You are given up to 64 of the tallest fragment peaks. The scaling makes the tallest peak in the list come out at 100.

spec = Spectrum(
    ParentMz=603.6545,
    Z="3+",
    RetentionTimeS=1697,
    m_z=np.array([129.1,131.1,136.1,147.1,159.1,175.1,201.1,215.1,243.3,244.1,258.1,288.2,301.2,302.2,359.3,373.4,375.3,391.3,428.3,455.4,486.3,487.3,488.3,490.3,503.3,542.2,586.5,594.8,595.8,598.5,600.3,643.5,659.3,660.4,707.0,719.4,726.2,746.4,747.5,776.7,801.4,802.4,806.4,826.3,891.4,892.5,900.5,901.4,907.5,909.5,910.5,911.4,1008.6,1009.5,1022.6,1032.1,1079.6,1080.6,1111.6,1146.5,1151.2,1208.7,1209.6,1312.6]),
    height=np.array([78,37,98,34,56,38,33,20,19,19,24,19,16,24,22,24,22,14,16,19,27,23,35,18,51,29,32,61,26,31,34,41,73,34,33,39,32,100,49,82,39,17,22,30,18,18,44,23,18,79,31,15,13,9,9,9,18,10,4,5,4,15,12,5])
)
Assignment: SAVTGGKEAVYSGVQSLR
Match confidence: 99%
Lower-ranked matches: none
PTMs: none
Chemical formula: C77H129N23O27
Calculated mass: 1807.9428 Da
Share of listed intensity explained: 61%
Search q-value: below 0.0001
Protein: Zinc finger CCCH-type antiviral protein 1 (Zc3hav1, Q3UPF5)
Protein positions: 498-515
Observed mass: 1807.942 Da
Order not fixed by the main ion series: S1-A2, G5-K7
Interpreted peaks: a2 = 131.1, immonium Y = 136.1, b2 = 159.1, y1 = 175.1, b3 = 258.1, y2 = 288.2, b7++ = 301.2, y5++ = 302.2, b4 = 359.3, y3 = 375.3, y8++ or b6-H2O = 455.4, y4-NH3 = 486.3, y4 = 503.3, y6 = 659.3, y6 13C = 660.4, y14++ = 726.2, y7 = 746.4, y7 13C = 747.5, y15++ = 776.7, b9 = 801.4, b9 13C = 802.4, y16++ = 826.3, y8-H2O = 891.4, b10 = 900.5, b10 13C = 901.4, y8 = 909.5, y8 13C = 910.5, y9 = 1008.6, y9 13C = 1009.5, y10 = 1079.6, y10 13C = 1080.6, y11 = 1208.7, y11 13C = 1209.6

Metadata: Species of origin: Mus musculus. Conditions of this sample: strain: TX1072 female embryonic stem cell line or derived clone; material: embryonic stem cell nuclear extract; extract: anti-FLAG immunoprecipitation, on-bead digest. Enzyme: trypsin. Spectra were recorded on Orbitrap Fusion using HCD fragmentation. Expect fragment mass errors of up to 0.5 m/z.